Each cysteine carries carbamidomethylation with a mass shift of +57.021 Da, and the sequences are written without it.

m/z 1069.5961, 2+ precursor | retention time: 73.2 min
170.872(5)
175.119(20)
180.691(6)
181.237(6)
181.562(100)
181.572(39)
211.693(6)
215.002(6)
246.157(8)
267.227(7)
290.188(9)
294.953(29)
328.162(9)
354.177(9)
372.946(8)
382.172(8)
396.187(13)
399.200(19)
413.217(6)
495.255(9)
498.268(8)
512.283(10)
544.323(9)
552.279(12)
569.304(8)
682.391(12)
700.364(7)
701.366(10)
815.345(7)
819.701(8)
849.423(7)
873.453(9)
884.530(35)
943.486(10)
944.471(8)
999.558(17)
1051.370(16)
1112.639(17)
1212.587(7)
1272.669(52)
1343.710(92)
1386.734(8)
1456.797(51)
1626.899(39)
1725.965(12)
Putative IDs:
  IAGGNVK(+42.01)IACLDLNLQK(+42.01)AR (confidence 90%)
PTMs: acetylation on K7 and acetylation on K17
Elemental formula: C92H160N28O28S
Monoisotopic mass: 2137.1678 Da
Precursor error: +4.6 ppm
Matched intensity: 52%
Cleavages seen: 11 of 18
Protein's organism: Saccharomyces cerevisiae
Residues the ladder does not order: I1-N5, L13-L15, Q16-K17
Labelled peaks:
170.872(5) none
175.119(20) y1
180.691(6) none
181.237(6) none
181.562(100) none
181.572(39) none
211.693(6) none
215.002(6) none
246.157(8) y2
267.227(7) none
290.188(9) none
294.953(29) none
328.162(9) internal-GGNV
354.177(9) none
372.946(8) none
382.172(8) none
396.187(13) b5-17
399.200(19) none
413.217(6) b5
495.255(9) b6-17
498.268(8) none
512.283(10) b6
544.323(9) y4
552.279(12) none
569.304(8) none
682.391(12) b7
700.364(7) none
701.366(10) none
815.345(7) none
819.701(8) none
849.423(7) none
873.453(9) none
884.530(35) y7
943.486(10) none
944.471(8) none
999.558(17) y8
1051.370(16) none
1112.639(17) y9
1212.587(7) none
1272.669(52) y10
1343.710(92) y11
1386.734(8) none
1456.797(51) y12
1626.899(39) y13
1725.965(12) y14

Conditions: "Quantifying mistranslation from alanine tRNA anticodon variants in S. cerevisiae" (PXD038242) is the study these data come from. The sample was taken from Saccharomyces cerevisiae. The sample: material: cells; medium: medium lacking leucine and uracil. Protease: trypsin. Instrument and fragmentation method: Orbitrap Eclipse, HCD.